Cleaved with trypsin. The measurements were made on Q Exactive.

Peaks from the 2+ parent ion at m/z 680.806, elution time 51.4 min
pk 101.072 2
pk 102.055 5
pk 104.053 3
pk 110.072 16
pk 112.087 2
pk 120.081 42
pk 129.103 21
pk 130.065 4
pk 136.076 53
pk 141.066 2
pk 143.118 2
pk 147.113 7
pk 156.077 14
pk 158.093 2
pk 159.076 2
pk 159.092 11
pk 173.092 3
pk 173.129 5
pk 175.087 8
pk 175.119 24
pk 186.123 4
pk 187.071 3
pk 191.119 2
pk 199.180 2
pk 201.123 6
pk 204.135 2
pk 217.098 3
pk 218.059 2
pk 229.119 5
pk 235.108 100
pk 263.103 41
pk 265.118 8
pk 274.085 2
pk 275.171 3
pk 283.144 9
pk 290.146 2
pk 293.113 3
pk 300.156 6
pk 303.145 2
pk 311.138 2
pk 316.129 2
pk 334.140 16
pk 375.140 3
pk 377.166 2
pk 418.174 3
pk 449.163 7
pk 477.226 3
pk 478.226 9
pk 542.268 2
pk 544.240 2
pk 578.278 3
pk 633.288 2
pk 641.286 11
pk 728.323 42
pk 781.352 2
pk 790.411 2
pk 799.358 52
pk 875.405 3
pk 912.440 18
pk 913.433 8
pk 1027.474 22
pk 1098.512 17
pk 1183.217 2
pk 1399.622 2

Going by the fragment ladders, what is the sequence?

The precursor is at m/z 680.806, its charge is 2+, and its neutral mass is 1359.597 Da.

We read the y series from the C-terminus, starting from water plus a proton (19.018):
y1 175.119: +156.101 = R
y2 290.146: +115.027 = D
y4 478.226: +188.080 = tentatively G + M, or S + T, order unknown
y5 641.286: +163.060 = Y
y6 728.323: +87.037 = S
y7 799.358: +71.035 = A
y8 912.440: +113.082 = L/I
y9 1027.474: +115.034 = D
y10 1098.512: +71.038 = A
Delta (MH+ - last y): 262.09 = tentatively D + F, or M + M, order unknown

b ions: N-terminus first, starting mass one proton (1.007):
b2 263.103: +262.096 = tentatively D + F, or M + M, order unknown
b3 334.140: +71.037 = A
b4 449.163: +115.023 = D
b6 633.288: +184.125 = tentatively A + L/I, order unknown

Reading, N- to C-terminus: (262.096 Da)ADLASY(188.080 Da)DR (unresolved stretches are given as masses). L stands for leucine or isoleucine, which have the same mass.

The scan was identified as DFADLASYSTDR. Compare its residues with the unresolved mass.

The gap of 262.096 is DF, calculated 262.095.
The gap of 188.080 is ST, calculated 188.080.
Whole peptide: calculated 1359.594 Da, measured 1359.597.

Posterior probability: 99%
Fragment ions: 112.087 is immonium R-NH3; 120.081 is immonium F; 136.076 is immonium Y; 141.066 is int(AS-H2O); 158.093 is y1-NH3; 159.076 is int(AS); 175.119 is y1; 187.071 is int(AD); 201.123 is int(DL-CO); 229.119 is int(DL); 235.108 is a2; 263.103 is b2; 290.146 is y2; 300.156 is int(ADL); 316.129 is b3-H2O; 334.140 is b3; 449.163 is b4; 478.226 is y4; 544.240 is b5-H2O; 633.288 is b6; 641.286 is y5; 728.323 is y6; 781.352 is y7-H2O; 799.358 is y7; 912.440 is y8; 1027.474 is y9; 1098.512 is y10